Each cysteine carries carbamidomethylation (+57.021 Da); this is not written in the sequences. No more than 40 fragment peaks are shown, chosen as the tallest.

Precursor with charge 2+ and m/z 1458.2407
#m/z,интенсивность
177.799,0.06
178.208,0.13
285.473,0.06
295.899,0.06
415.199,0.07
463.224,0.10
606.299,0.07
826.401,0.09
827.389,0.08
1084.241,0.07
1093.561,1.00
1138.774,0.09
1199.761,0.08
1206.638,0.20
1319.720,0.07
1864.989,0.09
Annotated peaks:
| m/z | ion |
|---|---|
| 463.224 | y4 |
| 826.401 | y7 |
| 1093.561 | y10 |
| 1206.638 | y11 |
| 1319.720 | y12 |
Peptide call: NTYFNQITASTQGGLIIPGIYSLSNSR (prob. 60%)
Precursor neutral mass: 2914.467 Da

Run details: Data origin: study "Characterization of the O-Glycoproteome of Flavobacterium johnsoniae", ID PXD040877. Origin (species): Flavobacterium johnsoniae UW101. Sample conditions: strain: UW101; extract: SDS-PAGE gel bands, trypsin digest. The peptides come from proteins digested with trypsin. Mass spectrometer: Orbitrap Fusion Lumos.